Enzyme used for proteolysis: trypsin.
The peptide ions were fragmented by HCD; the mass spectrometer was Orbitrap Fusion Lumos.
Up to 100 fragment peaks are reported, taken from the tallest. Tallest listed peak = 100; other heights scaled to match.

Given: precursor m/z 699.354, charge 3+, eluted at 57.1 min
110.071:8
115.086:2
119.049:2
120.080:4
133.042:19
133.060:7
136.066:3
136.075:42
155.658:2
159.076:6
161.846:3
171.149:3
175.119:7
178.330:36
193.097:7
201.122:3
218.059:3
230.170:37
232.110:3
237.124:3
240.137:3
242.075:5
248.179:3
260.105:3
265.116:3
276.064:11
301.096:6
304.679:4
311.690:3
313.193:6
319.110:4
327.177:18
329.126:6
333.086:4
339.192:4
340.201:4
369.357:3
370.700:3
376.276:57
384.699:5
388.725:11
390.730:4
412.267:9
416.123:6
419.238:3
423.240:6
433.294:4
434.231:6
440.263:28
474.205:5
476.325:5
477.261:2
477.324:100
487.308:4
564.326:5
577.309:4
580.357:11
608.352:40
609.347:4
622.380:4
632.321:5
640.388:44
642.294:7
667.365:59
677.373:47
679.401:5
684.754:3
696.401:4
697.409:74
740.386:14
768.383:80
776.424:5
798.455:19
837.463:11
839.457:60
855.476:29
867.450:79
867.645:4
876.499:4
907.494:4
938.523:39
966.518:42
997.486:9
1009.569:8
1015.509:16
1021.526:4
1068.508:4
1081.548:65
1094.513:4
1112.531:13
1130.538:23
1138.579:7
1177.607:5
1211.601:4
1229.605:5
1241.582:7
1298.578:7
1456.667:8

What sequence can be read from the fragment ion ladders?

From precursor m/z 699.354 and charge 3+, the neutral mass comes to 2095.040 Da.

We read the y series from the C-terminus, starting from water plus a proton (19.018):
y1 376.276: +357.258 = K(+229.16)
y2 477.324: +101.048 = T
y3 640.388: +163.064 = Y
y4 697.409: +57.021 = G
y5 798.455: +101.046 = T
y6 855.476: +57.021 = G
y7 1015.509: +160.033 = C(+57.02)
y8 1130.538: +115.029 = D
y9 1229.605: +99.067 = V
Delta (MH+ - last y): 866.44 = an unread stretch

In the b series, reading runs from the N-terminus and begins at a proton (1.007):
b 327.177: +326.170 = an unread stretch
b 440.263: +113.086 = L/I
b 608.352: +168.089 = possibly A + P (order not shown)
b 768.383: +160.031 = C(+57.02)
b 867.450: +99.067 = V
b 966.518: +99.068 = V
b 1081.548: +115.030 = D
b 1241.582: +160.034 = C(+57.02)
b 1456.667: +215.085 = possibly N + T, or Q + S (order not shown)
What is left from the last b ion to MH+ less water: 621.37 = an unread stretch

Partial sequence: (326.170 Da)L(168.089 Da)C[+57.0215]VVDC[+57.0215]GTGYTK[+229.1629]. Leu and Ile weigh the same, so both are written L.

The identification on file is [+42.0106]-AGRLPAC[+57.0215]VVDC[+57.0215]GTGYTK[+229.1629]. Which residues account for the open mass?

The gap of 326.170 is [+42.0106]-AGR, calculated 326.170.
The gap of 168.089 is PA, calculated 168.090.
Calculated mass 2095.039 Da; observed 2095.040 Da.

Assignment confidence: confident, 99%
Explained peaks: 133.04 imm C(cam), 136.08 imm Y, 159.08 int(GT), 218.06 int(C[+57.0215]G), 230.17 whole tag, 232.11 int(C[+57.0215]V-CO), 260.11 int(C[+57.0215]V), 276.06 int(DC[+57.0215]), 301.10 int(C[+57.0215]GT-H2O), 304.68 b6++, 311.69 y3-H2O++, 319.11 int(C[+57.0215]GT), 327.18 b3, 329.13 int(PAC[+57.0215]), 333.09 int(DC[+57.0215]G), 340.20 y4-H2O++, 376.28 y1, 384.70 b7++, 390.73 y5-H2O++, 412.27 a4, 419.24 y6-H2O++, 423.24 b4-NH3, 434.23 b8++, 440.26 b4, 474.21 int(C[+57.0215]VVD), 477.32 y2, 580.36 a6, 608.35 b6, 622.38 y3-H2O, 640.39 y3, 642.29 int(PAC[+57.0215]VVD), 679.40 y4-H2O, 697.41 y4, 740.39 a7, 768.38 b7, 798.46 y5, 837.46 y6-H2O, 839.46 a8, 855.48 y6, 867.45 b8, 938.52 a9, 966.52 b9, 1015.51 y7, 1081.55 b10, 1112.53 y8-H2O, 1130.54 y8, 1211.60 y9-H2O, 1229.61 y9, 1241.58 b11, 1456.67 b14